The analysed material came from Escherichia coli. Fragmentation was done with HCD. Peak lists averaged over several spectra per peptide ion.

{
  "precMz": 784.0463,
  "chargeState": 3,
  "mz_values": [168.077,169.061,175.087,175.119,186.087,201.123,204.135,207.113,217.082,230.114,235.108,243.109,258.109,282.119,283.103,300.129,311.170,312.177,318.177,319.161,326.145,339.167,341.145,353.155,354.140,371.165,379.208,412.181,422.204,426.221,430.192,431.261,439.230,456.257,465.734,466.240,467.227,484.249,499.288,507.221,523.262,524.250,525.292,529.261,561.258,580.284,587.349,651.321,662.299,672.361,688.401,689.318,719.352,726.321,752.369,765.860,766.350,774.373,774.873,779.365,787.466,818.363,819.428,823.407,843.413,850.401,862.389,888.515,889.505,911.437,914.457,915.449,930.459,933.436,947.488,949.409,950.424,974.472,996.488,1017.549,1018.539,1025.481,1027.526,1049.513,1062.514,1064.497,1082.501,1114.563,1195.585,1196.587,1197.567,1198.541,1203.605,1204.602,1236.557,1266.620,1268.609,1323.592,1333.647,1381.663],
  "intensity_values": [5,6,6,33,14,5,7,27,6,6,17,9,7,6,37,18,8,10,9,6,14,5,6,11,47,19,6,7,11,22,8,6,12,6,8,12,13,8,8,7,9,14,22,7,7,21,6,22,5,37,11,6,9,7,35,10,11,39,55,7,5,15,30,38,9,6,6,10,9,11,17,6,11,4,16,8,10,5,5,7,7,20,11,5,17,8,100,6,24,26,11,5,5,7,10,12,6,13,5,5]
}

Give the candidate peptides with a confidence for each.
AASEAVKDAALSC[+71.0371]DQFFVNHR
Reliability: confident, 99%

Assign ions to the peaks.
672.36 -> y5, 175.12 -> y1, 819.43 -> y6, 426.22 -> y3, 525.29 -> y4, 914.46 -> b10, 1062.51 -> y8, 947.49 -> y7, 1323.59 -> y10, 911.44 -> y15++, 930.46 -> y7-NH3, 1027.53 -> b11, 766.35 -> b15++, 312.18 -> y2, 1236.56 -> y9, 843.41 -> b9, 430.19 -> b5, 465.73 -> y7-NH3++, 529.26 -> b6, 258.11 -> internal DAA, 412.18 -> b5-H2O, 341.15 -> b4-H2O, 915.45 -> b10 13C, 1114.56 -> b12, 230.11 -> b3, 662.30 -> y10++, 996.49 -> y17++

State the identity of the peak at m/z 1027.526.
That peak, m/z 1027.526, is b11: the first 11 residues (AASEAVKDAAL), charge 1+.

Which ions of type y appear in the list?
y1, y2, y3, y4, y5, y6, y7, y8, y9, y10, y15 and y17.

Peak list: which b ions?
b3, b5, b6, b9, b10, b11, b12 and b15.

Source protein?
Small ribosomal subunit protein uS2 (rpsB, P0A7V0), residues 75 to 95.